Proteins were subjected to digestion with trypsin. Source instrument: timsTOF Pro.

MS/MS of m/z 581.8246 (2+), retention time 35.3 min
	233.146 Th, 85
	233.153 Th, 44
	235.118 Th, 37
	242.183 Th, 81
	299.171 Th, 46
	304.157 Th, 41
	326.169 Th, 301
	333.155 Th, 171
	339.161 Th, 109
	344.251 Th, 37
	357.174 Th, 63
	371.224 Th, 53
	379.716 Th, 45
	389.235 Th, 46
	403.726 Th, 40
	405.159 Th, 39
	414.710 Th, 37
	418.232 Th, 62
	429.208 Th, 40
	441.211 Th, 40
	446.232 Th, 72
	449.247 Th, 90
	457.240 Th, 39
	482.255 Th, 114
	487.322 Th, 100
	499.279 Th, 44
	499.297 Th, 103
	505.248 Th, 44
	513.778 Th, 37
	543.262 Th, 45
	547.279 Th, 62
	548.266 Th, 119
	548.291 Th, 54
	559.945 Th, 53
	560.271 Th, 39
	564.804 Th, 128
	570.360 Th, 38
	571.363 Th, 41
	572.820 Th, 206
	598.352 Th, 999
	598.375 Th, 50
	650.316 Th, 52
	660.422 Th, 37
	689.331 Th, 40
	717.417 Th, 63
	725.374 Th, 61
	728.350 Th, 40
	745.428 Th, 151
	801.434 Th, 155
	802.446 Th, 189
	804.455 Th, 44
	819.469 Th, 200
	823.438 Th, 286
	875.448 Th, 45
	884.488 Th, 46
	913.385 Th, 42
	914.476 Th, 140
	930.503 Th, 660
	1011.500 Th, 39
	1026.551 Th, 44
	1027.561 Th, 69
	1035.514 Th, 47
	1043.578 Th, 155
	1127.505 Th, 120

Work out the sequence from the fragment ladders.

Precursor m/z = 581.8246, charge = 2+, neutral mass = 1161.635 Da.

b series, read from the N-terminus, starting from a proton (1.007):
b2 242.183: +241.176 = a gap that may be K + L/I (this step gives no order)
b3 371.224: +129.041 = E
b4 499.279: +128.055 = Q
b5 598.352: +99.073 = V
b6 745.428: +147.076 = F
b7 802.446: +57.018 = G
b8 930.503: +128.057 = Q
b9 1043.578: +113.075 = L/I
Mass difference, last b ion to MH+ minus H2O: 101.05 = T

Partial sequence: (241.176 Da)EQVFGQLT. Any L could be I.

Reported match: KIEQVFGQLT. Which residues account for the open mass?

KI accounts for the 241.176 gap (calc. 241.179).
Whole peptide: calculated 1161.639 Da, measured 1161.635.

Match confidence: 99%
Fragment assignments: [(233.146, "y2"), (418.232, "y4"), (242.183, "b2"), (371.224, "b3"), (499.279, "b4"), (598.352, "b5"), (745.428, "b6"), (802.446, "b7"), (930.503, "b8"), (1043.578, "b9"), (547.279, "y5-H2O"), (548.266, "y5-NH3"), (482.255, "b4-NH3"), (457.240, "b8-NH3²⁺"), (1026.551, "b9-NH3"), (513.778, "b9-NH3²⁺"), (570.360, "a5"), (572.820, "p-H2O²⁺"), (299.171, "int GQL"), (333.155, "int FGQ"), (357.174, "int EQV")]